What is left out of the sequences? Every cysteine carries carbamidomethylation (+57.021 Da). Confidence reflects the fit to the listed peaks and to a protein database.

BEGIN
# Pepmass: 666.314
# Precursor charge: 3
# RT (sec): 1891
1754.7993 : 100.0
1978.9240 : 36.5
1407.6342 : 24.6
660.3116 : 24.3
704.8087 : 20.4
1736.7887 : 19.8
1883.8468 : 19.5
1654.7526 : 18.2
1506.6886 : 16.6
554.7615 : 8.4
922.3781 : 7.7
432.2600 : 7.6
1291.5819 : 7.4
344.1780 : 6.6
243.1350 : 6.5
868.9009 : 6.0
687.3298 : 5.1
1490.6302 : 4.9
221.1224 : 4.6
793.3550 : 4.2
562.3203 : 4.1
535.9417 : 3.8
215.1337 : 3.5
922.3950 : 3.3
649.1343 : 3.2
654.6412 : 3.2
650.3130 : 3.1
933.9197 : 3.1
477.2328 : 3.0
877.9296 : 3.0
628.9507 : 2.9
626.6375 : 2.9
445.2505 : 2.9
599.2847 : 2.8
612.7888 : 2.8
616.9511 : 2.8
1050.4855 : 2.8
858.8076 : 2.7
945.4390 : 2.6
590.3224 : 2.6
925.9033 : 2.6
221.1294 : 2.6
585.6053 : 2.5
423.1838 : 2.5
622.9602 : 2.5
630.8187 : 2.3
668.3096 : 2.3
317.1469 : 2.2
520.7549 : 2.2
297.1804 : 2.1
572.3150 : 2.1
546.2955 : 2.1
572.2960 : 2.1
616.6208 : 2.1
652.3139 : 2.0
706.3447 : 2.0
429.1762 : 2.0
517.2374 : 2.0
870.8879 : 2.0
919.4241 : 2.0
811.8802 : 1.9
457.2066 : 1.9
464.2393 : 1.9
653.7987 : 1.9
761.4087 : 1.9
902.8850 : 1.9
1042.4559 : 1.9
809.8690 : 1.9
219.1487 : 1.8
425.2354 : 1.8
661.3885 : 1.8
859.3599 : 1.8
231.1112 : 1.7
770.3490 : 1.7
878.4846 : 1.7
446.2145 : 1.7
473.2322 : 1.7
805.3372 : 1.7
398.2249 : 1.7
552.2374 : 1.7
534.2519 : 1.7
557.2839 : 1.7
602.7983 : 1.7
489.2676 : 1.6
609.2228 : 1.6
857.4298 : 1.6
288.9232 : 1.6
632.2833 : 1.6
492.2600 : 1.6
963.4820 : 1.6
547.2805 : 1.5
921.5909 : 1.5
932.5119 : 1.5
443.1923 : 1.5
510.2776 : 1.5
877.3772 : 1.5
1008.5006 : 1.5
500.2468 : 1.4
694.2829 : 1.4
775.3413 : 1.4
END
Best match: LETFVDANGKEMDDVASR, confident
Modified residues: none
Monoisotopic mass: 1995.9208 Da
Intensity explained: 53%
Protein: Glutathione hydrolase proenzyme (CCNA_01035, A0A0H3C5B7)
Neutral mass: 1995.920 Da
Peak identities: 1754.80 y16 | 1407.63 y13 | 660.31 parent-H2O+++ | 1736.79 y16-H2O | 1883.85 y17 | 1506.69 y14 | 432.26 y4 | 344.18 b3 | 243.14 b2 | 868.90 y16-H2O++ | 687.33 b6-H2O | 793.36 y7 | 562.32 a5 | 922.40 y8 | 933.92 y17-NH3++ | 477.23 internal ETFV | 1050.49 y9 | 590.32 b5 | 585.61 y16+++ | 668.31 b12++ | 572.32 b5-H2O | 517.24 y9-NH3++ | 473.23 b4-H2O | 602.80 b11++ | 547.28 y5 | 775.34 y7-H2O

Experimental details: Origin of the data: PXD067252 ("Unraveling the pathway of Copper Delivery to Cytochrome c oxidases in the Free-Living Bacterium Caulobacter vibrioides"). Biological source: Caulobacter vibrioides NA1000. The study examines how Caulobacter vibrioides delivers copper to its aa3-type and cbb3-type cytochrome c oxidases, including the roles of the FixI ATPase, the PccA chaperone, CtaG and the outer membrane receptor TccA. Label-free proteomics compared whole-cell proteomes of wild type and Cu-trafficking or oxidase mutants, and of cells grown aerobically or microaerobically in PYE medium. Sample details: strain: NA1000; material: whole cells. Digestion protease: trypsin. The spectra were recorded on timsTOF Pro.